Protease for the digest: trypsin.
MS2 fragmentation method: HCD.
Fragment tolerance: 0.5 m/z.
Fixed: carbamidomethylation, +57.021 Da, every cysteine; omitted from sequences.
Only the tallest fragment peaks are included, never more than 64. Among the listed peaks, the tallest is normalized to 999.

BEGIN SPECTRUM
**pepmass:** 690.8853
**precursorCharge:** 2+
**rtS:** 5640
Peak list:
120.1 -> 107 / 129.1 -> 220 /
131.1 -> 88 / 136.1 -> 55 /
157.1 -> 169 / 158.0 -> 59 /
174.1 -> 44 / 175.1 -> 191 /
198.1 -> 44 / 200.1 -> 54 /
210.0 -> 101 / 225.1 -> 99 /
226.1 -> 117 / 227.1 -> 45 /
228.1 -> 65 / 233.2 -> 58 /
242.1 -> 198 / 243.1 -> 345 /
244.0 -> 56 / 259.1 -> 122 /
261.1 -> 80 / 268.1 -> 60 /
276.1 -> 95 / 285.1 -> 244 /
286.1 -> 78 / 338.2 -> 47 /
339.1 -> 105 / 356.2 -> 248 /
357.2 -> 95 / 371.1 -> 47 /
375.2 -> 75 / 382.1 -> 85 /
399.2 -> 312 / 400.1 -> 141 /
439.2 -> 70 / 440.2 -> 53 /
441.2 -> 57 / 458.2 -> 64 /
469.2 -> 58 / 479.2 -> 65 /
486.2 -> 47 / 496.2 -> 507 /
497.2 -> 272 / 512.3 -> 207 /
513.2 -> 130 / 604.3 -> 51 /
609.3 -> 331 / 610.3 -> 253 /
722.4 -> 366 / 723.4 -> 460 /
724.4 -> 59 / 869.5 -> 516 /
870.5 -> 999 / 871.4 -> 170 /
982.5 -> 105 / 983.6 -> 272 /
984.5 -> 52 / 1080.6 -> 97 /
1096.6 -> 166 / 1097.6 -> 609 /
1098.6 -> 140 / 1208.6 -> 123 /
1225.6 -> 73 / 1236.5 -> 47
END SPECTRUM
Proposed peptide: (carb)-LQNLFLIGYTR (85%)
Modified residues: carbamylation on the N-terminus | Elemental formula: C64H101N17O17 | Precursor error: -0.1 ppm | Measured neutral mass: 1379.756 Da | Order taken from the database: none
Annotated peaks:
ion	m/z
y7	869.5
y4	496.2
y6	722.4
y5	609.3
b3	399.2
b2	285.1
a1	129.1
b4	512.3
y1	175.1
b1	157.1
y9	1096.6
y2-NH3	259.1
immonium F	120.1
y8	982.5
y2	276.1
b3-NH3	382.1
y3	439.2
y4-NH3	479.2
b2-NH3	268.1
immonium Y	136.1
a3	371.1